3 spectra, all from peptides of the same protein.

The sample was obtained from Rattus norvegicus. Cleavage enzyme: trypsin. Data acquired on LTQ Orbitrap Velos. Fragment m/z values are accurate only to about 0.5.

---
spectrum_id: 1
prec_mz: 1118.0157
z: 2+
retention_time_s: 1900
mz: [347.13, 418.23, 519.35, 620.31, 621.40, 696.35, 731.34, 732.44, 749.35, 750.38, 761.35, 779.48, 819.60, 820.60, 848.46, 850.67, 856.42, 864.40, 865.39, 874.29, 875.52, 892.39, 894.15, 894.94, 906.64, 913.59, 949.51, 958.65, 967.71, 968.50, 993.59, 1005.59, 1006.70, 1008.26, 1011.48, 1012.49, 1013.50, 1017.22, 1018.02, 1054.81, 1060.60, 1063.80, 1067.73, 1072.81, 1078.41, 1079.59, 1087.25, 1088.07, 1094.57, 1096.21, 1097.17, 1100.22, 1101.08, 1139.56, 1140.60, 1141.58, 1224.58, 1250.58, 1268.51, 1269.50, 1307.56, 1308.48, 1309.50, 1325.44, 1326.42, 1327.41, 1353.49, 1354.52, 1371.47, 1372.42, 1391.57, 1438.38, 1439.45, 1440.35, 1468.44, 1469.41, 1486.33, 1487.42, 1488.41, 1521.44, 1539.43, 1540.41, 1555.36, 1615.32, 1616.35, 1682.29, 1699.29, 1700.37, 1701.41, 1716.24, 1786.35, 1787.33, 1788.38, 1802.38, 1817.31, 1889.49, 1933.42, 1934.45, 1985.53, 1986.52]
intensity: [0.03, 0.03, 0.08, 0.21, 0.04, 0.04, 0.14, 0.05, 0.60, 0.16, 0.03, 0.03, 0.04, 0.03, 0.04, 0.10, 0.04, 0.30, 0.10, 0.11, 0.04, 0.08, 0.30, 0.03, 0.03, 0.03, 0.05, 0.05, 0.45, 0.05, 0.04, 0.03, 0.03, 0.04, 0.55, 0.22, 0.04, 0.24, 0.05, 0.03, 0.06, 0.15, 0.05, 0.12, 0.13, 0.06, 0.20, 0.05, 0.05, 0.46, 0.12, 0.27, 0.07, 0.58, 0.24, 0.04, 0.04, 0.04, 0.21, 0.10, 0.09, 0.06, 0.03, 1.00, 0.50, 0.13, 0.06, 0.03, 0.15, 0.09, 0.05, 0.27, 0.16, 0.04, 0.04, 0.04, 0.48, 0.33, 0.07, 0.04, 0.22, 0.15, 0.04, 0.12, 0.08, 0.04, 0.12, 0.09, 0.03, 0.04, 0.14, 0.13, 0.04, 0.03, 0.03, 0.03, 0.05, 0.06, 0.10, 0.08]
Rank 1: TTVFSC[Carbamidomethyl]TLGEKFDETTADGR [near certain]
Assigned peaks: y3 (347.13) | y4 (418.23) | y5 (519.35) | y6 (620.31) | y6 13C (621.40) | b6 (696.35) | y7-H2O (731.34) | y7-H2O 13C (732.44) | y7 (749.35) | y7 13C (750.38) | y8 (864.40) | y8 13C (865.39) | b8-H2O (892.39) | y16++ (894.15) | b9-H2O (949.51) | y17++ (967.71) | y9 (1011.48) | y9 13C (1012.49) | y18++ (1017.22) | b10-H2O (1078.41) | b10-H2O 13C (1079.59) | b10 (1096.21) | b10 13C (1097.17) | y10 (1139.56) | y10 13C (1140.60) | b11 (1224.58) | y11-H2O (1250.58) | y11 (1268.51) | y11 13C (1269.50) | y12-H2O (1307.56) | y12 (1325.44) | y12 13C (1326.42) | b12-H2O (1353.49) | b12 (1371.47) | b12 13C (1372.42) | y13 (1438.38) | y13 13C (1439.45) | b13 (1486.33) | b13 13C (1487.42) | y14 (1539.43) | y14 13C (1540.41)

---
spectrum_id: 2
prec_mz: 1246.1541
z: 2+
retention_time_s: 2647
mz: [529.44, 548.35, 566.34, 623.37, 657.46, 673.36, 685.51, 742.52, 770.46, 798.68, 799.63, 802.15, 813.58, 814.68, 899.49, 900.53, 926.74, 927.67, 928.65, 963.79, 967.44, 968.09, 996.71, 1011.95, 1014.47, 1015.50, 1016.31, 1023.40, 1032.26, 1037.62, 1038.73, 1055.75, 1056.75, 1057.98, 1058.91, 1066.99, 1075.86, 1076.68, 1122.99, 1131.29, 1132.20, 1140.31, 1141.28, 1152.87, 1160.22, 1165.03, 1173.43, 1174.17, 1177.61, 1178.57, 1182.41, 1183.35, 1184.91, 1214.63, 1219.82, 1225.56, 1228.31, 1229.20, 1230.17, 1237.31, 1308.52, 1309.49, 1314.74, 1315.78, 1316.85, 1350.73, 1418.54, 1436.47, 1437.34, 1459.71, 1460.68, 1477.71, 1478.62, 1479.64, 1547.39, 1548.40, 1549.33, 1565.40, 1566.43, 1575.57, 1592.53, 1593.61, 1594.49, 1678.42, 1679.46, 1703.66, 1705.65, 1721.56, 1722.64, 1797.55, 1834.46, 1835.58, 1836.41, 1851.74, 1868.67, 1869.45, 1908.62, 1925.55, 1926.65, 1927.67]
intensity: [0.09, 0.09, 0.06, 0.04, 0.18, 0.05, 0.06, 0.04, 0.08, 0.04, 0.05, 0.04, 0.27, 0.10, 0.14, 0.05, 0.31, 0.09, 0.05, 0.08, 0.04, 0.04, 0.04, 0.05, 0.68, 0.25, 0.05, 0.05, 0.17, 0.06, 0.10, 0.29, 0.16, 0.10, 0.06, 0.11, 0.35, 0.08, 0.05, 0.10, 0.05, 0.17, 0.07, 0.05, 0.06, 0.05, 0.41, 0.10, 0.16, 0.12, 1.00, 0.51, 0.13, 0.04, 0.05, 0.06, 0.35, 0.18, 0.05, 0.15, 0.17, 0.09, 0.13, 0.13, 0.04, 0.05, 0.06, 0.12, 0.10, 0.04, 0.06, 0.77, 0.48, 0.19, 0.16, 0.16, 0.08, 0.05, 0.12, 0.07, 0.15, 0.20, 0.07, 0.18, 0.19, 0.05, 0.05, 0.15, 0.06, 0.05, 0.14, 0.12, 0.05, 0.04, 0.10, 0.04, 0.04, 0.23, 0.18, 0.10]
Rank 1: LVESHGFEDYMKELGVGLALRK [near certain]
Assigned peaks: b5-H2O (548.35) | b5 (566.34) | b6 (623.37) | y6 (657.46) | a7 (742.52) | b7 (770.46) | y8 (813.58) | y8 13C (814.68) | b8 (899.49) | b8 13C (900.53) | y9 (926.74) | y9 13C (927.67) | y17++ (963.79) | b9 (1014.47) | b9 13C (1015.50) | y18++ (1032.26) | y10-H2O (1037.62) | y10-NH3 or b19++ (1038.73) | y10 (1055.75) | y10 13C (1056.75) | y19++ (1075.86) | y20-H2O++ (1131.29) | y20++ (1140.31) | b21++ (1173.43) | b10 (1177.61) | b10 13C (1178.57) | prec-H2O++ (1237.31) | b11 (1308.52) | b11 13C (1309.49) | y12 (1314.74) | y12 13C (1315.78) | b12-H2O (1418.54) | b12 (1436.47) | b12 13C (1437.34) | y13 (1477.71) | y13 13C (1478.62)

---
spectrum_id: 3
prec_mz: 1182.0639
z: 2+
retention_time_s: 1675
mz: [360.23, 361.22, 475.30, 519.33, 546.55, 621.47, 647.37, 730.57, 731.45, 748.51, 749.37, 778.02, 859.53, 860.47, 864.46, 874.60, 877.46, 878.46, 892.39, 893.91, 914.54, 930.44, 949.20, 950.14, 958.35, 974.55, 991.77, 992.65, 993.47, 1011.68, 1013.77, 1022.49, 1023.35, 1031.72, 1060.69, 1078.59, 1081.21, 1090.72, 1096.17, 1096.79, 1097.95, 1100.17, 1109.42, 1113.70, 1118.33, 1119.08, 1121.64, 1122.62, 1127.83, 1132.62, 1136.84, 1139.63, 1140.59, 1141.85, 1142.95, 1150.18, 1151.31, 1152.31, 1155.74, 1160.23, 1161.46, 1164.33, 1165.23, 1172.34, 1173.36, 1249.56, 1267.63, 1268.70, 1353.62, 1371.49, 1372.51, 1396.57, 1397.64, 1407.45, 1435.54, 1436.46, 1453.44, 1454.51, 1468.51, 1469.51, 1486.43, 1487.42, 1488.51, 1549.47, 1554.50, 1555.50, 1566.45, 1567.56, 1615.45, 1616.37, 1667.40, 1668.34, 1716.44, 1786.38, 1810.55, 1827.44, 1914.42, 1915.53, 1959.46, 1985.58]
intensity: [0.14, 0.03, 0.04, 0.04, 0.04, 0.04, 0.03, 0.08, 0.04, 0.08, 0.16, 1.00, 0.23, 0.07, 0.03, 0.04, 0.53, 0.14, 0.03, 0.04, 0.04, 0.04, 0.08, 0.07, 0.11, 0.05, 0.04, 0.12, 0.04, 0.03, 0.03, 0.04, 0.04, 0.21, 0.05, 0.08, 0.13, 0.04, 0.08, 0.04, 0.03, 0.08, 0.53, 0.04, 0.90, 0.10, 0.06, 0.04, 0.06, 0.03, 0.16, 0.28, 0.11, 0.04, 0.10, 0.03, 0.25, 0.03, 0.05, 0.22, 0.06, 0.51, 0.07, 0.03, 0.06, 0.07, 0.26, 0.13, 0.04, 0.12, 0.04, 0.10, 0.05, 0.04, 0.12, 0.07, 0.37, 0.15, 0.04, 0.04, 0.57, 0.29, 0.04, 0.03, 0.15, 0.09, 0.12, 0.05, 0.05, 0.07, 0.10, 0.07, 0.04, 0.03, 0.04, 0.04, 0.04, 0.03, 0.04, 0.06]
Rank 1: TTVFSC[Carbamidomethyl]TLGEKFDETTADGRK [near certain]
Assigned peaks: y3 (360.23) | y3 13C (361.22) | y4 (475.30) | y6 (647.37) | y7 (748.51) | y8 (877.46) | y8 13C (878.46) | b8-H2O (892.39) | y16++ (914.54) | y17-H2O++ or b9-H2O (949.20) | y17++ (958.35) | y9-H2O (974.55) | y9 (992.65) | y9 13C (993.47) | y18++ (1031.72) | b10-H2O (1078.59) | y19++ (1081.21) | b20++ (1109.42) | y10-H2O (1121.64) | y10-H2O 13C (1122.62) | y10 (1139.63) | y10 13C (1140.59) | y11-H2O (1249.56) | y11 (1267.63) | y11 13C (1268.70) | b12-H2O (1353.62) | b12 (1371.49) | b12 13C (1372.51) | y12 (1396.57) | y12 13C (1397.64) | y13-H2O (1435.54) | y13-H2O 13C (1436.46) | y13 (1453.44) | y13 13C (1454.51) | b13 (1486.43) | b13 13C (1487.42)

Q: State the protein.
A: Fatty acid-binding protein 5 (Fabp5, P55053).

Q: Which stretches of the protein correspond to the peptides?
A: LVESHGFEDYMKELGVGLALRK (13-34), TTVFSCTLGEKFDETTADGR (62-81), TTVFSCTLGEKFDETTADGRK (62-82).

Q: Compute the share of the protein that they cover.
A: Together they cover 43 out of 135 residues (32%).